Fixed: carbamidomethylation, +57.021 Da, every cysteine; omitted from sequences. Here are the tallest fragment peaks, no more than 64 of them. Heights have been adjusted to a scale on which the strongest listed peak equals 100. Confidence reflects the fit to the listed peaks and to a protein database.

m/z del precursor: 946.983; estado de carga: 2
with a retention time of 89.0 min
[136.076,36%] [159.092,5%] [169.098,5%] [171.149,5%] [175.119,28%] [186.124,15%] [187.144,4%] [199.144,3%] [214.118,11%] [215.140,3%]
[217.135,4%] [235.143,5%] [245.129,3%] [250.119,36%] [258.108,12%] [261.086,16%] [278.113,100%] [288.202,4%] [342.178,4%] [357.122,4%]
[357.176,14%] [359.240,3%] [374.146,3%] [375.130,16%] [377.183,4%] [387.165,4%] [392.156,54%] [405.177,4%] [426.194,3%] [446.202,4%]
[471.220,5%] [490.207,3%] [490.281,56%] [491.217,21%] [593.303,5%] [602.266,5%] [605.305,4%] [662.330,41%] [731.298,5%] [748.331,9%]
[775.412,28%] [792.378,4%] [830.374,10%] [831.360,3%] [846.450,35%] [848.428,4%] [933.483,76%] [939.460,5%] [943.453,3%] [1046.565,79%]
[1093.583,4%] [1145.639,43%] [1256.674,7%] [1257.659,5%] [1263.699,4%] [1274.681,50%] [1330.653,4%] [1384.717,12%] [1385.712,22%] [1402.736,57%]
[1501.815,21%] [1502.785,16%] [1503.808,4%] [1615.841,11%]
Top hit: NYNVQEVLSALGDMAIR (firm)
Modifications: none
Elemental formula: C81H133N23O27S
Monoisotopic mass: 1891.9462 Da
Bonds covered: 15 of 16
Organism: Dreissena polymorpha
Observed mass: 1891.951 Da
Labelled peaks:
- y1, 175.119
- y2, 288.202
- y3, 359.240
- y4, 490.281
- y5, 605.305
- y6, 662.330
- y7, 775.412
- y8, 846.450
- y9, 933.483
- y10, 1046.565
- y11, 1145.639
- y12, 1274.681
- y13, 1402.736
- y14, 1501.815
- y15, 1615.841
- b2, 278.113
- b3, 392.156
- b6, 748.331
- y12-H2O, 1256.674
- y12-NH3, 1257.659
- y13-H2O, 1384.717
- y13-NH3, 1385.712
- b2-NH3, 261.086
- b3-H2O, 374.146
- b3-NH3, 375.130
- b6-NH3, 731.298
- b7-NH3, 830.374
- b8-NH3, 943.453
- a2, 250.119
- NV-CO internal, 186.124
- NV internal, 214.118
- QE internal, 258.108
- NVQ internal, 342.178
- VQE internal, 357.176
- YNV internal, 377.183
- NVQE internal, 471.220
- Y immonium, 136.076

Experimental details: Biological source: Dreissena polymorpha. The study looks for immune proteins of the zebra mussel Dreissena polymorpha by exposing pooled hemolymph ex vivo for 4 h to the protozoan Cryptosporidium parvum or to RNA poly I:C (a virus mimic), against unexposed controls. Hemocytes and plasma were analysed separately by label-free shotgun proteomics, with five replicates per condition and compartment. Proteins were subjected to digestion with trypsin. The instrument in this experiment was Q Exactive HF.